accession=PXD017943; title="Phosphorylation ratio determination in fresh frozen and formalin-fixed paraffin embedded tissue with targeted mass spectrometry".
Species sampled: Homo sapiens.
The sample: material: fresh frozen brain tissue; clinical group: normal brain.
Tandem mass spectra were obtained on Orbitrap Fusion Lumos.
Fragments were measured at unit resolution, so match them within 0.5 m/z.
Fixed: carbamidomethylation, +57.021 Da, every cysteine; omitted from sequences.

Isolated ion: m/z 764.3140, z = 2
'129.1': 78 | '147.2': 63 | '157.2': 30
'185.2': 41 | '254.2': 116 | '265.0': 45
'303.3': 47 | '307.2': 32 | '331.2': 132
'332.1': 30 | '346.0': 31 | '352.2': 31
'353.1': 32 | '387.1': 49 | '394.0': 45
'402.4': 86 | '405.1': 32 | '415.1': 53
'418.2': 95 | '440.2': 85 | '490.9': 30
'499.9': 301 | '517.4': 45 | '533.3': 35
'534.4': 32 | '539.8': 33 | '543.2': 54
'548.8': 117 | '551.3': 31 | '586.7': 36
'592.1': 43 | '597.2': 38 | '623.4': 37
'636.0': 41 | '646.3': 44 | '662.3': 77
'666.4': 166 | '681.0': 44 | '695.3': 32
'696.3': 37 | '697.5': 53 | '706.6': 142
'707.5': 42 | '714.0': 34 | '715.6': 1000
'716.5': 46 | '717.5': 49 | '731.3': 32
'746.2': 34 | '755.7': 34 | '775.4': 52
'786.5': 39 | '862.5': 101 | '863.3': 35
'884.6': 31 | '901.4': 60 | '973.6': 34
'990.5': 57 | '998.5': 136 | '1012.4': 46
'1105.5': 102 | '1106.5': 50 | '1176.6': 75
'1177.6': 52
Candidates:
1) S[Phospho]PSADQSLEDSPSK | 0.75
2) SPS[Phospho]ADQSLEDSPSK | 0.25
Same sequence; the site is what is uncertain.
Precursor neutral mass: 1526.613 Da
Fragment assignments under the best match: 715.6 parent-H3PO4++, 666.4 b6, 331.2 y3, 254.2 b3-H3PO4, 1105.5 y10, 862.5 y8, 418.2 y4, 440.2 b5-H3PO4, 129.1 y1-H2O, 662.3 y6, 1176.6 y11, 147.2 y1, 990.5 y9, 775.4 y7, 1177.6 y11 isotope, 1106.5 y10 isotope, 1012.4 b10-H3PO4, 265.0 b2, 533.3 y5, 863.3 y8 isotope, 973.6 y9-NH3, 405.1 b4-H2O, 352.2 b3